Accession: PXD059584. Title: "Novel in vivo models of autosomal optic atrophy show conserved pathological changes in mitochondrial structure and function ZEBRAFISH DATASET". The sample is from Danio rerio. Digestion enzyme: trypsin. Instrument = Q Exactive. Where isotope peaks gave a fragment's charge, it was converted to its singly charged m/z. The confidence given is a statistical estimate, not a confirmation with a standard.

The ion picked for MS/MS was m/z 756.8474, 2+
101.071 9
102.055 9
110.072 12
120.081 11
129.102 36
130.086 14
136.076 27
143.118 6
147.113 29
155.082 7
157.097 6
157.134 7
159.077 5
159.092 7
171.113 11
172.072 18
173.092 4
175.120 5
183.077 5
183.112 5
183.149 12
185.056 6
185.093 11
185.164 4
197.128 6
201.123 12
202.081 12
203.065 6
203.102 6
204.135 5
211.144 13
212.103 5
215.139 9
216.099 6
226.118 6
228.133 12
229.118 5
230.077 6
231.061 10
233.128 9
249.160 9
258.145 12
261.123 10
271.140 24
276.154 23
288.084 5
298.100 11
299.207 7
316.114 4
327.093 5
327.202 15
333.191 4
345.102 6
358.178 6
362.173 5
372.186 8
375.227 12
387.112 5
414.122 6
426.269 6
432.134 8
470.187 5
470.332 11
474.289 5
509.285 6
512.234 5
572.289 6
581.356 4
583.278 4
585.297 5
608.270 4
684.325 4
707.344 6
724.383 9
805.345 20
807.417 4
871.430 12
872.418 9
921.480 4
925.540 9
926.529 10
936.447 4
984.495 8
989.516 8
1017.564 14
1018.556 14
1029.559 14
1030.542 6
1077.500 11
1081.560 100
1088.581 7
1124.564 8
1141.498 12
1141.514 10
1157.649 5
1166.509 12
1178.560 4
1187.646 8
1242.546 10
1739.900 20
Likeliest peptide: DDGGSPLM[Oxidation]SYVVEK
Confidence: firm, 99%
Mods: oxidation on M8
Elemental formula: C64H101N15O25S
Bond coverage: 11 of 13
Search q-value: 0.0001
Protein: Titin isoform X1 (ttn.1, A0AC58GHJ4)
Residues whose order the peaks leave open: S9-Y10
Interpreted peaks: 102.055 -> Imm-E, 129.102 -> y1-H2O, 130.086 -> y1-NH3, 136.076 -> Imm-Y, 147.113 -> y1, 202.081 -> internal-GGS, 203.065 -> a2, 230.077 -> internal-DGG, 231.061 -> b2, 258.145 -> y2-H2O, 276.154 -> y2, 288.084 -> b3, 327.093 -> b4-H2O, 345.102 -> b4, 358.178 -> internal-PLM[Oxidation], 375.227 -> y3, 414.122 -> b5-H2O, 432.134 -> b5, 474.289 -> y4, 608.270 -> internal-PLM[Oxidation]SY, 707.344 -> internal-PLM[Oxidation]SYV, 724.383 -> y6, 871.430 -> y7, 984.495 -> y8, 1017.564 -> y9-CH4SO, 1081.560 -> y9